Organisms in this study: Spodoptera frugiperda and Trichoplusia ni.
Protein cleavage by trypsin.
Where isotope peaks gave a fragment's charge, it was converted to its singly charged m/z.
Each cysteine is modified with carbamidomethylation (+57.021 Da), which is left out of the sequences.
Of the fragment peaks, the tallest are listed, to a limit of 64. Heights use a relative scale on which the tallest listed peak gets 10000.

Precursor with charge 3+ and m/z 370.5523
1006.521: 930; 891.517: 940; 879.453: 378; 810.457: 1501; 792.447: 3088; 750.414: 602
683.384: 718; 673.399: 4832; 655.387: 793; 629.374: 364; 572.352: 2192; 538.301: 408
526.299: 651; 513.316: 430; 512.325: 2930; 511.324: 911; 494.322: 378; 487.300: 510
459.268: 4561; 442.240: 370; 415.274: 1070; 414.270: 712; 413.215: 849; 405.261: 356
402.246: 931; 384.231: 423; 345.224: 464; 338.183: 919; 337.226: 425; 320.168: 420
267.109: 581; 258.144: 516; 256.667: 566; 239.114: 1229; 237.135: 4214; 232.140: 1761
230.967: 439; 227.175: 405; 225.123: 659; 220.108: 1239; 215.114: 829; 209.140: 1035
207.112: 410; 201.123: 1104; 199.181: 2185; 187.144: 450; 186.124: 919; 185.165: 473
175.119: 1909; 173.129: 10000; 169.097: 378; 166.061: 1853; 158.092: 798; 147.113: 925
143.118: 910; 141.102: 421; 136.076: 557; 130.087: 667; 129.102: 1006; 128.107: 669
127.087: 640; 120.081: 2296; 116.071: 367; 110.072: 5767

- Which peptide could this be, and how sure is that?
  {"SLVHTIGGIGR": 0.99}

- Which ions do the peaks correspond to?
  {"110.072": "Imm-H", "158.092": "y1-NH3", "173.129": "a2", "175.119": "y1", "201.123": "b2", "209.140": "VH-CO internal", "215.114": "y2-NH3", "232.140": "y2", "237.135": "VH internal", "239.114": "HT internal", "338.183": "VHT internal", "345.224": "y3", "402.246": "y4", "442.240": "y5-NH3", "459.268": "y5", "538.301": "b5", "572.352": "y6", "655.387": "y7-H2O", "673.399": "y7", "792.447": "y8-H2O", "810.457": "y8", "891.517": "y9-H2O"}

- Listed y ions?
  y1, y2, y3, y4, y5, y6, y7 and y8.

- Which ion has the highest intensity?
  The ion a2 gives the peak at m/z 173.129; it corresponds to the first 2 residues (SL), charge 1+, minus CO.

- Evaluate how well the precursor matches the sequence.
  -0.2 ppm, based on a calculated m/z of 370.5524.

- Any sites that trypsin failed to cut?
  The peptide contains none.